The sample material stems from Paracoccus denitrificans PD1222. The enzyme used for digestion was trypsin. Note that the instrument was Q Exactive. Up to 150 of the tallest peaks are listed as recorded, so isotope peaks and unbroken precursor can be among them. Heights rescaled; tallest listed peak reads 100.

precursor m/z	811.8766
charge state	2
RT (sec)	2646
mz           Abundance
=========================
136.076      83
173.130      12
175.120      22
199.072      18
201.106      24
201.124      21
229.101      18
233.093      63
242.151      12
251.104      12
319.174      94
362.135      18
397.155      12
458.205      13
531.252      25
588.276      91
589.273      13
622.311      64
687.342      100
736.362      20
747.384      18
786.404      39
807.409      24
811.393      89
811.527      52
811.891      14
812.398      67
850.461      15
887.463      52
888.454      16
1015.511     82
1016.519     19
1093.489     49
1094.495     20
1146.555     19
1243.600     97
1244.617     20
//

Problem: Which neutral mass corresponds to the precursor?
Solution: That works out to 1621.739 Da: (m/z − 1.00728) × 2.

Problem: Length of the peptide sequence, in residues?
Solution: Its length is 16 residues.

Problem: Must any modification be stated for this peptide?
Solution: No, there is none to report.

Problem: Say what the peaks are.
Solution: 175.12: y1, 319.17: y3, 531.25: y5, 588.28: y6, 687.34: y7, 786.40: y8, 887.46: y9, 1015.51: y11, 1146.56: y12, 1243.60: y13, 622.31: y13++, 251.10: b2, 233.09: b2-H2O, 362.14: b3-H2O, 173.13: TV-CO internal, 201.11: PM-CO internal, 201.12: TV internal, 229.10: PM internal, 458.21: PMGAT internal, 136.08: Y immonium, 1016.52: y11 isotope

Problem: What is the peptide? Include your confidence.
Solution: YSEPMGATVVGPDGSR [99%]

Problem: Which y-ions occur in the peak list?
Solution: y1, y3, y5, y6, y7, y8, y9, y11, y12 and y13.